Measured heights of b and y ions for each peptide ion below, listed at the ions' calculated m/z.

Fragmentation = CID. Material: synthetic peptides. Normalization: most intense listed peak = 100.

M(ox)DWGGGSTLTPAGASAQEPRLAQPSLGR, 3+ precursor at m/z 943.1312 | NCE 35
[449.149, 5%] b3, [506.170, 2%] b4, [529.309, 2%] y5, [547.825, 5%] y10++, [563.192, 1%] b5
[612.346, 1%] y11++, [620.213, 3%] b6, [676.376, 2%] y12++, [707.245, 3%] b7, [711.894, 3%] y13++
[755.410, 10%] y14++, [790.929, 2%] y15++, [808.293, 2%] b8, [819.440, 8%] y16++, [841.489, 2%] y8
[854.958, 3%] y17++, [903.484, 100%] y18++, [921.377, 12%] b9, [954.008, 34%] y19++, [1010.550, 23%] y20++
[1022.425, 6%] b10, [1061.074, 21%] y21++, [1094.643, 3%] y10, [1104.590, 15%] y22++, [1133.101, 14%] y23++
[1150.042, 3%] b23++, [1161.612, 21%] y24++, [1190.515, 52%] b12, [1223.686, 3%] y11, [1283.162, 3%] y26++
[1340.676, 2%] y27++

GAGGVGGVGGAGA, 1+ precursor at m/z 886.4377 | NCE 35
[332.156, 1%] y5, [342.177, 6%] b5, [399.199, 8%] b6, [431.225, 4%] y6, [456.220, 12%] b7
[488.246, 14%] y7, [545.268, 53%] y8, [555.289, 28%] b8, [612.310, 19%] b9, [644.336, 15%] y9
[669.331, 26%] b10, [701.358, 21%] y10, [740.369, 85%] b11, [758.379, 65%] y11, [797.390, 100%] b12
[829.416, 13%] y12

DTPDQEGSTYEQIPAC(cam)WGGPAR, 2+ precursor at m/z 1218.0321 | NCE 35
[457.252, 3%] y5, [643.331, 4%] y6, [686.263, 2%] b6, [803.362, 4%] y7, [874.399, 2%] y8
[971.452, 100%] y9, [1003.955, 3%] y18++, [1084.536, 14%] y10, [1094.427, 3%] b10, [1109.995, 36%] y20++
[1160.519, 3%] y21++, [1341.637, 7%] y12, [1351.528, 6%] b12, [1464.613, 43%] b13, [1504.700, 5%] y13
[1561.665, 1%] b14, [1605.748, 3%] y14, [1692.780, 1%] y15, [1749.801, 4%] y16, [1792.733, 1%] b16
[1978.812, 2%] b17

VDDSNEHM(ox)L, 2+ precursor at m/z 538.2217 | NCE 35
[215.103, 33%] b2, [279.137, 6%] y2, [330.130, 17%] b3, [399.157, 8%] b7++, [416.196, 30%] y3
[417.162, 14%] b4, [431.174, 11%] y7++, [472.674, 28%] b8++, [488.687, 17%] y8++, [531.205, 6%] b5
[545.239, 7%] y4, [659.282, 20%] y5, [660.247, 11%] b6, [746.314, 26%] y6, [797.306, 9%] b7
[861.341, 100%] y7, [944.341, 3%] b8, [976.368, 25%] y8

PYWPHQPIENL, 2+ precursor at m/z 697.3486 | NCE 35
[246.145, 8%] y2, [261.123, 23%] b2, [375.187, 5%] y3, [447.203, 27%] b3, [474.251, 1%] y8++
[488.271, 2%] y4, [510.259, 5%] b8++, [544.255, 4%] b4, [567.291, 16%] y9++, [574.780, 24%] b9++
[585.324, 96%] y5, [631.801, 37%] b10++, [648.822, 4%] y10++, [681.314, 28%] b5, [713.383, 12%] y6
[809.373, 100%] b6, [850.442, 8%] y7, [906.426, 5%] b7, [947.495, 82%] y8, [1019.510, 32%] b8
[1133.574, 41%] y9, [1148.552, 32%] b9, [1296.637, 3%] y10

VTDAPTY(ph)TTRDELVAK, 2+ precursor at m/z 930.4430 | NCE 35
[316.150, 1%] b3, [317.218, 4%] y3, [387.187, 2%] b4, [430.302, 5%] y4, [559.345, 10%] y5
[593.761, 1%] b10++, [638.303, 1%] y10++, [651.274, 2%] b11++, [674.372, 4%] y6, [688.826, 5%] y11++
[715.795, 7%] b12++, [737.353, 37%] y12++, [772.871, 100%] y13++, [821.872, 4%] b14++, [828.318, 2%] b7
[830.473, 17%] y7, [857.390, 5%] b15++, [880.909, 4%] y15++, [1032.568, 4%] y9, [1186.514, 4%] b10
[1301.541, 12%] b11, [1376.646, 4%] y11, [1430.583, 4%] b12, [1473.698, 7%] y12, [1543.668, 4%] b13
[1544.736, 5%] y13, [1642.736, 12%] b14, [1713.773, 4%] b15